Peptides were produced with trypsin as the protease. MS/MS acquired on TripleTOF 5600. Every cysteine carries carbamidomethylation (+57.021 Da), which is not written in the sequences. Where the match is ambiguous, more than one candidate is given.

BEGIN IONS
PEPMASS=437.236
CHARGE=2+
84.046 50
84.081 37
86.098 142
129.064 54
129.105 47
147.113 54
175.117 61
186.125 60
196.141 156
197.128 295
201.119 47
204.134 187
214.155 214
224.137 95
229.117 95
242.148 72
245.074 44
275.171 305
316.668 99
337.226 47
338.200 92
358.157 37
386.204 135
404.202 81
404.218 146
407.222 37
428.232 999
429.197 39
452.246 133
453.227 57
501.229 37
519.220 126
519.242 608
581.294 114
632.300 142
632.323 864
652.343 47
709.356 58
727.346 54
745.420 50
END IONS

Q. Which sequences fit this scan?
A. QILDEAGK (confident, 99%)

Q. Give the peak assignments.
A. imm E-H2O = 84.046; imm K-NH3 = 84.081; imm L/I = 86.098; internal AG = 129.064; y1 = 147.113; y2-H2O = 186.125; y2 = 204.134; a2 = 214.155; b2-H2O = 224.137; internal LD = 229.117; b2 = 242.148; y3 = 275.171; y6++ = 316.668; b3-H2O = 337.226; y4-H2O = 386.204; y4 = 404.218; precursor-H2O++ = 428.232; internal LDEA = 429.197; b4-H2O = 452.246; b4-NH3 = 453.227; y5-H2O = 501.229; y5 = 519.242; b5-H2O = 581.294; y6 = 632.323; b7-H2O = 709.356; y7 = 745.420

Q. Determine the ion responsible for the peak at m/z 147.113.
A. The signal at m/z 147.113 is annotated y1: the last residue (K), charge 1+.

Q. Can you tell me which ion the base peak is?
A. m/z 428.232 is assigned as precursor-H2O++, that is, the whole peptide after loss of water.

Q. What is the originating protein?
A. Vinculin (VCL, P18206), residues 301 to 308.